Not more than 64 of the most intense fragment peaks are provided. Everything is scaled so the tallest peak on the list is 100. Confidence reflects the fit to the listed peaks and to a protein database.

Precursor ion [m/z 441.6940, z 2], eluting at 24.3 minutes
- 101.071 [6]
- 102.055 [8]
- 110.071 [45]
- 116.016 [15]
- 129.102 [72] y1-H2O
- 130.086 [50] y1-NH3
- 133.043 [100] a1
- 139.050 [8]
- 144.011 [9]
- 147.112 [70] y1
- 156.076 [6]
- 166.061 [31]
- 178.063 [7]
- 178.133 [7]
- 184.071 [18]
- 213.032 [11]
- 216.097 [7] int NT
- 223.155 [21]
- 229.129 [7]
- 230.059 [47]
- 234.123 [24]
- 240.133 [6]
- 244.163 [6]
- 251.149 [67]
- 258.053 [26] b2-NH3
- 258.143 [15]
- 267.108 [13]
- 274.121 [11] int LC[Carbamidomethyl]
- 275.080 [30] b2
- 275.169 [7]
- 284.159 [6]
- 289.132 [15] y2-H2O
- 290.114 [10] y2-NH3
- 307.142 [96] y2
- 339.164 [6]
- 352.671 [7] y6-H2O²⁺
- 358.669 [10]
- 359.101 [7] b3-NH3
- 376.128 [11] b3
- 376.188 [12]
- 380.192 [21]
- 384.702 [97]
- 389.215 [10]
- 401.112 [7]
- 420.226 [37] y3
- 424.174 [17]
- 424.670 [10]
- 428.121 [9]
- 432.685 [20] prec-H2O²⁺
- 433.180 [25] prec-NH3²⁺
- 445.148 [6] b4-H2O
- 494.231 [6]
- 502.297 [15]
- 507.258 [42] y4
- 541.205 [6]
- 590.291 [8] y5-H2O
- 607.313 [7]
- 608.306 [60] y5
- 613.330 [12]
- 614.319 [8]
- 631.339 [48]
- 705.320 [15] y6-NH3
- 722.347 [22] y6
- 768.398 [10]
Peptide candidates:
1) C[Carbamidomethyl]NTSLC[Carbamidomethyl]K (99%)
Mods: carbamidomethylation on C1 and carbamidomethylation on C6
Chemical formula: C33H59N11O13S2
Precursor error: -0.1 ppm
Share of listed intensity explained: 52%
Bond coverage: 6 of 6
Protein's organism: Homo sapiens
Residues whose order the peaks leave open: none

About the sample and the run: Sample origin: Homo sapiens. Experimental condition: material: colorectal tissue, microdissected cells (FFPE); clinical group: normal mucosa. Digestion: trypsin. Fragmented using HCD.